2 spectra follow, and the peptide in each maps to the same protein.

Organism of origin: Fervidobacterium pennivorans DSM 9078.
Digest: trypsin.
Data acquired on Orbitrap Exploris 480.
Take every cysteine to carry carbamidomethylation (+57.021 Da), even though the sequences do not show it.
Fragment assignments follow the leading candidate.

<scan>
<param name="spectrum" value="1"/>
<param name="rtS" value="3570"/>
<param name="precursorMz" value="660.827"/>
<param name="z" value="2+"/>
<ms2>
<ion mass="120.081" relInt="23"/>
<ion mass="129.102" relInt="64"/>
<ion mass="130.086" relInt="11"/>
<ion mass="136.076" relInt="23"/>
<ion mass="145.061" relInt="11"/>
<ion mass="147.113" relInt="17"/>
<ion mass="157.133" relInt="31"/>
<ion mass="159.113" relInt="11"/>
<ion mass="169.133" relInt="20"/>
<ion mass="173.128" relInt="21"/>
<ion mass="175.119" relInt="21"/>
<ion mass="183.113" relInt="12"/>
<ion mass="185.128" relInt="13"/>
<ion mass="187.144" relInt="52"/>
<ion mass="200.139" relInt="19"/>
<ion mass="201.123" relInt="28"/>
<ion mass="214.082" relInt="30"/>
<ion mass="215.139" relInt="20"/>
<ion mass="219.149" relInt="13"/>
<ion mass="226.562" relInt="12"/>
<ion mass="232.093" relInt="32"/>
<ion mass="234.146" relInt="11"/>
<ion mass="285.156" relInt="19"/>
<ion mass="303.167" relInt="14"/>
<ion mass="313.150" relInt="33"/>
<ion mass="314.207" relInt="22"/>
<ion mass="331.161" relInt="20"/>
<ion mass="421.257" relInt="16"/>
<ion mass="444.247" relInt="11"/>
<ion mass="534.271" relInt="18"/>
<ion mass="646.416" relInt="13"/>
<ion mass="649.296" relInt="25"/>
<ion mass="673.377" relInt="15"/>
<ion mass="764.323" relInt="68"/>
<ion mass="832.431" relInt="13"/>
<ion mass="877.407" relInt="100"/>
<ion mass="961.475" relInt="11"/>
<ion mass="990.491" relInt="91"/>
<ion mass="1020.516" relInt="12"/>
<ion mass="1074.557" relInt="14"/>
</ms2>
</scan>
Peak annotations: 175.119 = y1, 534.271 = y4, 649.296 = y5, 764.323 = y6, 877.407 = y7, 990.491 = y8, 145.061 = b2, 232.093 = b3, 331.161 = b4, 444.247 = b5, 214.082 = b3-H2O, 313.150 = b4-H2O, 303.167 = a4
Candidates:
#1 SGSVLIDDEVMR, 99%

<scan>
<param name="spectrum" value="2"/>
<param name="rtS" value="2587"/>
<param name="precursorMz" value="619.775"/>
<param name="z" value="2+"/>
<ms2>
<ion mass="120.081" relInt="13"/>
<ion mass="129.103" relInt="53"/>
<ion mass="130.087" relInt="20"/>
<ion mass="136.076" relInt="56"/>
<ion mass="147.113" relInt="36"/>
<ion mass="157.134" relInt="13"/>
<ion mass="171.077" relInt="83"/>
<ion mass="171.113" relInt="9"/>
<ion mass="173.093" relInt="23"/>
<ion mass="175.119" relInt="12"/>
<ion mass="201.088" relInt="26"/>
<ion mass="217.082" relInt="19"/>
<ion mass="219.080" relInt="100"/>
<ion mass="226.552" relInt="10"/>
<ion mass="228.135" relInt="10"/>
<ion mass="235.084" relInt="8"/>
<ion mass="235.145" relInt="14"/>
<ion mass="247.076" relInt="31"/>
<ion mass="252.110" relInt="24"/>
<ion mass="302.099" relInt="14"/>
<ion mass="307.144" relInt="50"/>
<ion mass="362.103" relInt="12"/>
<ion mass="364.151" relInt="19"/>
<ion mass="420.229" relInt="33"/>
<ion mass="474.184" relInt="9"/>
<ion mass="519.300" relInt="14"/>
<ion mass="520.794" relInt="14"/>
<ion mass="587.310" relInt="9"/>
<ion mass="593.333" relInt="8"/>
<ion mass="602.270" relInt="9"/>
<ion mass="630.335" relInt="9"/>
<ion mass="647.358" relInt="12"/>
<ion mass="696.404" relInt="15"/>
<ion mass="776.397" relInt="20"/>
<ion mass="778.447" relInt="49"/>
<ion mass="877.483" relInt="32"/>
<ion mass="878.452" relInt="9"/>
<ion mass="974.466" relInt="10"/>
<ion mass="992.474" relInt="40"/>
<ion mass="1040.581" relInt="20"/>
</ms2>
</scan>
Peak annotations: 147.113 = y1, 307.144 = y2, 420.229 = y3, 519.300 = y4, 647.358 = y5, 776.397 = y6, 992.474 = y8, 247.076 = b2, 362.103 = b3, 129.103 = y1-H2O, 130.087 = y1-NH3, 630.335 = y5-NH3, 974.466 = y8-H2O, 219.080 = a2, 474.184 = int DTEQ
Candidates:
#1 DMDTEQVLCK, 99%

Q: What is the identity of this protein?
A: Acetate kinase (ackA, H9UAT5).

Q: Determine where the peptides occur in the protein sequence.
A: DMDTEQVLCK (19-28), SGSVLIDDEVMR (99-110).

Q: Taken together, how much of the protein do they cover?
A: 5% of the sequence (22 out of 406 residues).